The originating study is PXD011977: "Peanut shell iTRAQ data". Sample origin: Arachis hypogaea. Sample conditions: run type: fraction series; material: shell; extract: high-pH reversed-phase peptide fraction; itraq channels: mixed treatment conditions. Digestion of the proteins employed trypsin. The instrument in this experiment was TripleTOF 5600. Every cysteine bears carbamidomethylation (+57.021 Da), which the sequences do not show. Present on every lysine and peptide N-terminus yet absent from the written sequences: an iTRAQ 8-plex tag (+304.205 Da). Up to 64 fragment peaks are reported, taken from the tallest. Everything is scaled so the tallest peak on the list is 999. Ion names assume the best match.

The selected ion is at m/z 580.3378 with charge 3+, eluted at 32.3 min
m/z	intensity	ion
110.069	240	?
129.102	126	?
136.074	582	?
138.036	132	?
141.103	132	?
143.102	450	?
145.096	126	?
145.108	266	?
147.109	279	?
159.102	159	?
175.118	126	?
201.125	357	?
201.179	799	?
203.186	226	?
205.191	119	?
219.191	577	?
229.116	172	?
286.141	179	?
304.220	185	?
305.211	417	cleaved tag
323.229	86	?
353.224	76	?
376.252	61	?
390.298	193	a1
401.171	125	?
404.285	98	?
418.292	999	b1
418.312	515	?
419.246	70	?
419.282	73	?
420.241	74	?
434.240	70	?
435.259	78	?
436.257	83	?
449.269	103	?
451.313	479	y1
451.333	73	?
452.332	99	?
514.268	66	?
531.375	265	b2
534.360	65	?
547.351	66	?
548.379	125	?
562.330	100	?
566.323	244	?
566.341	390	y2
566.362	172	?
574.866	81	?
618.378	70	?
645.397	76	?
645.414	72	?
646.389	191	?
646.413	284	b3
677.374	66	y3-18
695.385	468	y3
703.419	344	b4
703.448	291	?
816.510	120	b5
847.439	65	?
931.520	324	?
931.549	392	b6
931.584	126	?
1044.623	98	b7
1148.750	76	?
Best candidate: IIN[+0.9840]GLDLEDK
Estimated probability: 0.98
Monoisotopic mass: 1737.9974 Da | Precursor error: -3.3 ppm | Bond coverage: 9 of 9 | Precursor neutral mass: 1737.992 Da